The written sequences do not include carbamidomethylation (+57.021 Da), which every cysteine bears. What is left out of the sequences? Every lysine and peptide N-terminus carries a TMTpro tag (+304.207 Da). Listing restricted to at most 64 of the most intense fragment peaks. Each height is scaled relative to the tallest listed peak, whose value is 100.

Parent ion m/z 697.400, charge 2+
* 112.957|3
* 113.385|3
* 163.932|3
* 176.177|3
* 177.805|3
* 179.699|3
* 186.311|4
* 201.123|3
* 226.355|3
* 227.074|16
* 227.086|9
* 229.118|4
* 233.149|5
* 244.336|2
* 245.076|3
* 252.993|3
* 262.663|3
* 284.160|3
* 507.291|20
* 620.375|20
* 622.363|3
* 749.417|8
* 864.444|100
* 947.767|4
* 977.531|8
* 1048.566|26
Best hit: AMLEDIAILT
Match probability: 99%
Formula: C56[13C]7H109N11[15N]2O19S; Matched intensity: 75%; Order not shown by the fragments: A1-M2, L9-T10
Peaks accounted for: 864.44 (b5), 1048.57 (b7), 507.29 (b2), 620.38 (b3), 977.53 (b6), 749.42 (b4), 233.15 (y2), 229.12 (internal-DI), 201.12 (internal-DI-CO), 245.08 (internal-ED)

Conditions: Cleaved with trypsin. Instrument used: Orbitrap Exploris 480. Peaks come from MaxQuant's processed lists, in which most multiply charged fragments are given as 1+.